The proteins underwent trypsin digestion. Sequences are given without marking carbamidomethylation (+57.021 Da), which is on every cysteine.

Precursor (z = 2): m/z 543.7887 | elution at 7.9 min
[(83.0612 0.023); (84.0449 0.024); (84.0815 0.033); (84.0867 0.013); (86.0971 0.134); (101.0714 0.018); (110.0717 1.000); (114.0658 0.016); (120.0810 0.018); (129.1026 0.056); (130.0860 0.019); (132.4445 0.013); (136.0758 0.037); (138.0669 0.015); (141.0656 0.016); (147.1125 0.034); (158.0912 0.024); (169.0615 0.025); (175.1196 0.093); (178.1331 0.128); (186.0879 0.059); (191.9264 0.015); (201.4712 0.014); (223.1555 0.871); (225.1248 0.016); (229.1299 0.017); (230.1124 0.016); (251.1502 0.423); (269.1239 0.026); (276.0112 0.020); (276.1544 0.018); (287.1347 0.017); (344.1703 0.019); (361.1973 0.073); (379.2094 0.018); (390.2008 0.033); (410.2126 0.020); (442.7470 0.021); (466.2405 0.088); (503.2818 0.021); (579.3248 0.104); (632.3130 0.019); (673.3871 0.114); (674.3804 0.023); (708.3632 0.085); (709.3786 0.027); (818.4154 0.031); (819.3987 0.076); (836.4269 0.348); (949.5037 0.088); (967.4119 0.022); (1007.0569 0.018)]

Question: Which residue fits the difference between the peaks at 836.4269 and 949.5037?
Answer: The gap is 113.0768, which matches leucine or isoleucine (L/I), residue mass 113.0841.

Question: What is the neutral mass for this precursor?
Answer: 1085.563 Da [(m/z − 1.00728) × 2].

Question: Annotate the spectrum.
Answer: 175.1196 (y1); 466.2405 (y4); 579.3248 (y5); 708.3632 (y6); 836.4269 (y7); 949.5037 (y8); 251.1502 (b2); 379.2094 (b3); 158.0912 (y1-NH3); 229.1299 (y2-NH3); 818.4154 (y7-H2O); 819.3987 (y7-NH3); 361.1973 (b3-H2O); 223.1555 (a2); 84.0449 (immonium E-H2O); 86.0971 (immonium L/I); 101.0714 (immonium Q); 110.0717 (immonium H); 136.0758 (immonium Y)

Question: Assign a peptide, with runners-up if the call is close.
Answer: HIQELGYAR
Certainty: high